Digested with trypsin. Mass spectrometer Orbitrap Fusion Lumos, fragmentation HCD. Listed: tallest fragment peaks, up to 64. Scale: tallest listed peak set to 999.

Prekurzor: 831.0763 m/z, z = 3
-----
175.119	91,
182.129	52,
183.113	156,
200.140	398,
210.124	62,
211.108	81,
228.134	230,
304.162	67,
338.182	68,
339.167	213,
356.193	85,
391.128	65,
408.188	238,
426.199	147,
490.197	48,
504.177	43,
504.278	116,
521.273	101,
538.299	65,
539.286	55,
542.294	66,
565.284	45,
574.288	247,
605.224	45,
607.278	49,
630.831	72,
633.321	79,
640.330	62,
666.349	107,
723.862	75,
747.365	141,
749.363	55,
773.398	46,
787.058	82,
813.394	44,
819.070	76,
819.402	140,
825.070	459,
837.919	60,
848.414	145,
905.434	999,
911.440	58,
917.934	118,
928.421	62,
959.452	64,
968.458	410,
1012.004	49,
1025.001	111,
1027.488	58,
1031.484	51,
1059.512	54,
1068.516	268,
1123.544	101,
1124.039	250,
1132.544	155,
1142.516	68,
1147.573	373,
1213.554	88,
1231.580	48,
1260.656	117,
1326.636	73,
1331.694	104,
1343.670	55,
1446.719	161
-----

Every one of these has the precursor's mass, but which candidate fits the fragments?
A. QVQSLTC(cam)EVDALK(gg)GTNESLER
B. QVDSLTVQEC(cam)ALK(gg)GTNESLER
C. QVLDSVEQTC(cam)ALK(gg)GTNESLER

Select A (QVQSLTC(cam)EVDALK(gg)GTNESLER).

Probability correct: 0.99
Ion assignments: 175.119 y1; 200.140 a2; 210.124 b2-18; 211.108 b2-17; 228.134 b2; 304.162 y2; 338.182 b3-18; 339.167 b3-17; 356.193 b3; 391.128 int. TC(cam)E; 426.199 b4-17; 490.197 int. TC(cam)EV; 504.177 int. C(cam)EVD; 504.278 y4; 538.299 b5-18; 539.286 b5-17; 542.294 int. DALK(gg); 565.284 y9-18(2+); 574.288 y9(2+); 630.831 y10(2+); 633.321 y5; 640.330 b6-17; 666.349 y11(2+); 723.862 y12(2+); 747.365 y6; 773.398 y13(2+); 813.394 b14-18(2+); 825.070 precursor-18(3+); 837.919 y14(2+); 848.414 y7; 905.434 y8; 917.934 y15(2+); 928.421 b8-18; 959.452 y16-18(2+); 968.458 y16(2+); 1025.001 y17(2+); 1027.488 b9-18; 1059.512 y18-18(2+); 1068.516 y18(2+); 1123.544 y19-18(2+); 1124.039 y19-17(2+); 1132.544 y19(2+); 1142.516 b10-18; 1147.573 y9; 1213.554 b11-18; 1260.656 y10; 1326.636 b12-18; 1331.694 y11; 1446.719 y12